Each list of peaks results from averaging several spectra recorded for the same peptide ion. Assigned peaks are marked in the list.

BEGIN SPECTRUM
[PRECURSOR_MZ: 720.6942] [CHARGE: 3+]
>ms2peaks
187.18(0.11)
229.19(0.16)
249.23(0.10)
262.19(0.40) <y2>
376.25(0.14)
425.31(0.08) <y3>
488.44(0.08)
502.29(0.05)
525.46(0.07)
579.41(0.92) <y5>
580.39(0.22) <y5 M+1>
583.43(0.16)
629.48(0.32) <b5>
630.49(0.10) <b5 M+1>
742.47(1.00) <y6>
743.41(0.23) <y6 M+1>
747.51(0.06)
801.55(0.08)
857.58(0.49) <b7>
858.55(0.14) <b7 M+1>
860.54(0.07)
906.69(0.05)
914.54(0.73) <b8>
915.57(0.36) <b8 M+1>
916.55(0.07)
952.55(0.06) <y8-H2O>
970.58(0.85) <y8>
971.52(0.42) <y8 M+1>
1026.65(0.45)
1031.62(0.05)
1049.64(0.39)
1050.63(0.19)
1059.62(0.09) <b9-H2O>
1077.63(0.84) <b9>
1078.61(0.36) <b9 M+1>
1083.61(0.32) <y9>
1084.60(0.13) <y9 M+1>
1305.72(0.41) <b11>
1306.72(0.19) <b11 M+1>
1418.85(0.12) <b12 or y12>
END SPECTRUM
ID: LRDIMLDGYIDLYGPYDK
Est. probability: 0.99
Theoretical neutral mass: 2159.0609 Da; Share of listed intensity explained: 79%; Backbone bonds with an ion: 10 of 17

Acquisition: Source organism: Zea mays. Fragment ions were generated by HCD. Fragment masses are of low resolution, good to about 0.5 m/z.